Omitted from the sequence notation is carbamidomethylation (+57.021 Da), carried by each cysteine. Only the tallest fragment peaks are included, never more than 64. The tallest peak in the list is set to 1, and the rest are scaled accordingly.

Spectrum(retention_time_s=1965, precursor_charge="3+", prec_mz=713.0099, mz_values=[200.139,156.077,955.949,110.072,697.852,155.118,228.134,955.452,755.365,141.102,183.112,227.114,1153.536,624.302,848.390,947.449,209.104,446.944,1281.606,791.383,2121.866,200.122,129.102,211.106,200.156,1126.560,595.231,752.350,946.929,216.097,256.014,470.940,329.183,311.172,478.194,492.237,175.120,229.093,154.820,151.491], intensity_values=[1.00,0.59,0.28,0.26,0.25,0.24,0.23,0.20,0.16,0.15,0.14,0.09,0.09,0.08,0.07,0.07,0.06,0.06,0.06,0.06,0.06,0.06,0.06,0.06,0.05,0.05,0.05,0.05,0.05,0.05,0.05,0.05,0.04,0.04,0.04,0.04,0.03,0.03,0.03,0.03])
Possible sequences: {"NITNNADIQQMNRPSNVAH": "near certain, 99%"}
Modifications: none
Chemical formula: C86H141N31O31S
Precursor mass error: -2.4 ppm
Share of listed intensity explained: 73%
Bonds covered: 9 of 18
From protein: PAX-interacting protein 1 (PAXIP1, Q6ZW49)
Location: 340-358
Taxon: Homo sapiens
Precursor neutral mass: 2136.008 Da
Ions assigned: 200.14 -> a2; 156.08 -> y1; 955.95 -> b17^2; 110.07 -> imm H; 697.85 -> y12^2; 228.13 -> b2; 955.45 -> y17^2; 755.37 -> y13^2; 227.11 -> y2; 1153.54 -> y10; 624.30 -> y6; 947.45 -> b17-17^2; 209.10 -> y2-18; 1281.61 -> y11; 211.11 -> b2-17; 946.93 -> y17-17^2; 216.10 -> internal TN; 329.18 -> b3; 311.17 -> b3-18; 229.09 -> internal NN

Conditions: The sample under study is from Homo sapiens. Fragmentation | HCD.